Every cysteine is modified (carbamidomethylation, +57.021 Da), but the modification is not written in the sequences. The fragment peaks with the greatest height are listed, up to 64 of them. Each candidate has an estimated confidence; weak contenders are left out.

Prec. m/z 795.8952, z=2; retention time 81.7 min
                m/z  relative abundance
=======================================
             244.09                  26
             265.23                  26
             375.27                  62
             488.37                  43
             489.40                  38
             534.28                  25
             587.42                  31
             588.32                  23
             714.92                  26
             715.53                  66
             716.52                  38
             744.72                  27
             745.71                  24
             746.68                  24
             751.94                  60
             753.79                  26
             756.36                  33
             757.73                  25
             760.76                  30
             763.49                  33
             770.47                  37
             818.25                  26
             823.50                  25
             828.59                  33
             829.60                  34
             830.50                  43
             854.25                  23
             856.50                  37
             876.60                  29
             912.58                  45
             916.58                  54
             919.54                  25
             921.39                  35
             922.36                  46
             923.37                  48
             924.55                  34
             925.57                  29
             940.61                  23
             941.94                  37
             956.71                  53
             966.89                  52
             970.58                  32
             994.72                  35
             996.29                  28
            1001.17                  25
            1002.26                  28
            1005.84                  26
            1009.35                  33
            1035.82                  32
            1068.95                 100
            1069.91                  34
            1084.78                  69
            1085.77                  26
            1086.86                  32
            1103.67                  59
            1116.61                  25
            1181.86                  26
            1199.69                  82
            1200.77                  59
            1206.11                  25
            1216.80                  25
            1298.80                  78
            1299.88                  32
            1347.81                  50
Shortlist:
  YEVDQQIQVLMD(-h2o)K: high, 90%
Modified residues: dehydration on D12
Molecular formula: C70H111N17O23S
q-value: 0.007
Fragment ions:
  265.23 a_2
  375.27 y_3
  488.37 y_4
  587.42 y_5
  715.53 y_6
  716.52 y_6 13C
  763.49 b_6
  828.59 y_7
  876.60 b_7
  956.71 y_8
  1084.78 y_9
  1085.77 y_9 13C
  1103.67 b_9
  1199.69 y_10
  1200.77 y_10 13C
  1216.80 b_10
  1298.80 y_11
  1299.88 y_11 13C
  1347.81 b_11

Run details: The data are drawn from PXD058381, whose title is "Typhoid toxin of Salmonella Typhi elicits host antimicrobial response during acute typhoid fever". Sample source (organism): Homo sapiens. The sample: material: blood plasma, immunodepleted of 14 abundant proteins. Digestion: trypsin. Peptides were fragmented with CID and the spectra were recorded on LTQ Orbitrap Elite. The fragment scans are low resolution (about ±0.5 m/z).